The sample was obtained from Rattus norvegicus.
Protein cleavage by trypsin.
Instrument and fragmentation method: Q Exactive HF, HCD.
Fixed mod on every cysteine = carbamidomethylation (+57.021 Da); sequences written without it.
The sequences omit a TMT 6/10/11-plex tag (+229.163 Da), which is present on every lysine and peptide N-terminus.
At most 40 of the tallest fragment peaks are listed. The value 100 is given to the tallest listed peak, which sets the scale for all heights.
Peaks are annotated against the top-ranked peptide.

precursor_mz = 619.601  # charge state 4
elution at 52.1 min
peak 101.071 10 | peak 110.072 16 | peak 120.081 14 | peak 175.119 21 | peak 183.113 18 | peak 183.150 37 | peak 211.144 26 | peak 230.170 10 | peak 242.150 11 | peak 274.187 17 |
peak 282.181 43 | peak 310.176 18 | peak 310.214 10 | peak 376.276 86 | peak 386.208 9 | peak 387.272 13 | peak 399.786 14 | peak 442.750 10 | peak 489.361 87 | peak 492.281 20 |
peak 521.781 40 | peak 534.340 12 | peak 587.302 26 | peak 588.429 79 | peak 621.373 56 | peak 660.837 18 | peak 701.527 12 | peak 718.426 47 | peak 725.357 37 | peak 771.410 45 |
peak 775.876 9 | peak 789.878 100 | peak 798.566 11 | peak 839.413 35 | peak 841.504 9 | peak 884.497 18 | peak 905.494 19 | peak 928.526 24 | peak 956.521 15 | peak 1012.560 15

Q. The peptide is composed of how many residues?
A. Residues: 17.

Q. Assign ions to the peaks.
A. 376.28 = y1, 489.36 = y2, 588.43 = y3, 798.57 = y5, 399.79 = y5^2, 905.49 = b6, 521.78 = b7^2, 587.30 = b8^2, 660.84 = b9^2, 725.36 = b10^2, 789.88 = b11^2, 839.41 = b12^2, 183.15 = PI-CO internal, 211.14 = PI internal, 310.21 = VPI internal, 110.07 = imm(H), 120.08 = imm(F), 230.17 = whole tag

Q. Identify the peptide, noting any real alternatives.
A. ANITFEHMFEEVPIVIK
Est. probability: 99%
Lower-ranked matches: none

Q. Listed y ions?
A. y1, y2, y3 and y5.

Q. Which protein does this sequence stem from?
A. Eukaryotic translation initiation factor 3 subunit H (Eif3h, Q6P9U8), residues 190 to 206.

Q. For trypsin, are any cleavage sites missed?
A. None.

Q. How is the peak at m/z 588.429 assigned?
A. m/z 588.429 = y3; the last 3 residues (VIK), charge 1+.